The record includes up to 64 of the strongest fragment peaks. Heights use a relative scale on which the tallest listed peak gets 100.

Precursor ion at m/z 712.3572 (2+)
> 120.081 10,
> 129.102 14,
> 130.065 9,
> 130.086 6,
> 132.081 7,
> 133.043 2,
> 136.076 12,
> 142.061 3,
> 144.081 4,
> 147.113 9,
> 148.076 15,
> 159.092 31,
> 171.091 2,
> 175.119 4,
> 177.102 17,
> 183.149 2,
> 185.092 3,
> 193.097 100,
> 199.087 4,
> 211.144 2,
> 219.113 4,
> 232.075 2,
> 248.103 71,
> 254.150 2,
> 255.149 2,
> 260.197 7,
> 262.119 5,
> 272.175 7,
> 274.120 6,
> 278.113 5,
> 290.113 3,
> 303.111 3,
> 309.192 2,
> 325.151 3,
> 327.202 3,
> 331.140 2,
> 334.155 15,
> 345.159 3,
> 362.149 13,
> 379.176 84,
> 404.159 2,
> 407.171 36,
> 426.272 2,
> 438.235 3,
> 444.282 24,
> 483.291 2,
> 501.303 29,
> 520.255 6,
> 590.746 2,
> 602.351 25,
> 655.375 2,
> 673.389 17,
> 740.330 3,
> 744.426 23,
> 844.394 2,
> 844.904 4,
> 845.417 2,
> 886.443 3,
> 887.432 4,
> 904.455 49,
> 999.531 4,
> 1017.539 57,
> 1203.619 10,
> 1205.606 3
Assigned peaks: 129.102 y1-H2O; 130.086 y1-NH3; 133.043 imm. C(cam); 136.076 imm. Y; 147.113 y1; 159.092 imm. W; 185.092 internal PS; 193.097 a1; 232.075 internal C(+57.02)A; 260.197 y2; 274.120 internal LC(+57.02); 303.111 internal C(+57.02)AA; 345.159 internal LC(+57.02)A; 379.176 a2; 404.159 internal C(+57.02)AAT; 407.171 b2; 426.272 y4-H2O; 444.282 y4; 483.291 y5-H2O; 501.303 y5; 520.255 b3; 602.351 y6; 655.375 y7-H2O; 673.389 y7; 744.426 y8; 886.443 y9-H2O; 887.432 y9-NH3; 904.455 y9; 999.531 y10-H2O; 1017.539 y10; 1203.619 y11
Peptide candidates:
1) (+57.02)-YWLC(+57.02)AATGPSIK [very likely, 85%]
2) something unlisted [long shot, 15%]
Formula: C65H98N16O18S
Error: +2.3 ppm
Backbone bonds with an ion: 10 of 11
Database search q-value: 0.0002
Protein: Small ribosomal subunit protein RACK1 (RACK1, P63244)
Organism: Homo sapiens

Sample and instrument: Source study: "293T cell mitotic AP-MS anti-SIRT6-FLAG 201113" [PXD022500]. Sample: Homo sapiens. Recorded for this sample: strain: HEK293T; material: cells; treatment: paclitaxel (mitotic arrest); time: mitosis; medium: DMEM with 10% fetal bovine serum; extract: anti-FLAG immunoprecipitation, in-gel digest. Proteolysis was carried out with trypsin. Acquisition: HCD on Q Exactive HF.